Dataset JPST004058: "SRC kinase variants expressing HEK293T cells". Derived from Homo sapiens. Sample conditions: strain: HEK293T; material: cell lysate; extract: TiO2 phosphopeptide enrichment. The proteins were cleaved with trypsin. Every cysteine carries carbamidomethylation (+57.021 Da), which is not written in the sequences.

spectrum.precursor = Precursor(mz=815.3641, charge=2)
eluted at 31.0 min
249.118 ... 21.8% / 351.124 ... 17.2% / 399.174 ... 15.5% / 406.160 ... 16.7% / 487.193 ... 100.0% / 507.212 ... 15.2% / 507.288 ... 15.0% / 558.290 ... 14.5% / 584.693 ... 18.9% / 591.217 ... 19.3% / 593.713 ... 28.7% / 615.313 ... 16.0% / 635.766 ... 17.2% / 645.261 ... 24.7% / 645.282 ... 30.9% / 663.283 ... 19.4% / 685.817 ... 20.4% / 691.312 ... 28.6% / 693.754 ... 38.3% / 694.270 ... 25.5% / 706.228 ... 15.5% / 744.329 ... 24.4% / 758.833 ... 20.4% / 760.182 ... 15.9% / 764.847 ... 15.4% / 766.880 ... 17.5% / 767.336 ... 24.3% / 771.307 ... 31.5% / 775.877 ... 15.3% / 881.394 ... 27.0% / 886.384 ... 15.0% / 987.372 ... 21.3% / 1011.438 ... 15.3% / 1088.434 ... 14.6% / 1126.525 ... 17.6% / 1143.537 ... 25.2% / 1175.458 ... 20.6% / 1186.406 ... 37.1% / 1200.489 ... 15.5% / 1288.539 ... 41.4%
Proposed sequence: TFEELEHVSAPY(+79.97)K, probability 0.99
Modifications: phosphorylation on Y12
Elemental formula: C71H105N16O26P
Theoretical neutral mass: 1628.7124 Da
Explained intensity: 31%
Cleavages seen: 7 of 12
Protein: S1 RNA-binding domain-containing protein 1 (SRBD1, Q8N5C6)
Measured neutral mass: 1628.714 Da
Peak assignments:
249.118 ... 21.8% = unknown / 351.124 ... 17.2% = unknown / 399.174 ... 15.5% = unknown / 406.160 ... 16.7% = int(FEE) / 487.193 ... 100.0% = y3 / 507.212 ... 15.2% = b4 / 507.288 ... 15.0% = unknown / 558.290 ... 14.5% = unknown / 584.693 ... 18.9% = unknown / 591.217 ... 19.3% = unknown / 593.713 ... 28.7% = unknown / 615.313 ... 16.0% = unknown / 635.766 ... 17.2% = unknown / 645.261 ... 24.7% = y5 / 645.282 ... 30.9% = unknown / 663.283 ... 19.4% = unknown / 685.817 ... 20.4% = unknown / 691.312 ... 28.6% = y11++ / 693.754 ... 38.3% = unknown / 694.270 ... 25.5% = unknown / 706.228 ... 15.5% = unknown / 744.329 ... 24.4% = y6 / 758.833 ... 20.4% = unknown / 760.182 ... 15.9% = unknown / 764.847 ... 15.4% = y12++ / 766.880 ... 17.5% = unknown / 767.336 ... 24.3% = unknown / 771.307 ... 31.5% = unknown / 775.877 ... 15.3% = unknown / 881.394 ... 27.0% = y7 / 886.384 ... 15.0% = b7 / 987.372 ... 21.3% = unknown / 1011.438 ... 15.3% = unknown / 1088.434 ... 14.6% = unknown / 1126.525 ... 17.6% = unknown / 1143.537 ... 25.2% = b10 / 1175.458 ... 20.6% = unknown / 1186.406 ... 37.1% = unknown / 1200.489 ... 15.5% = unknown / 1288.539 ... 41.4% = unknown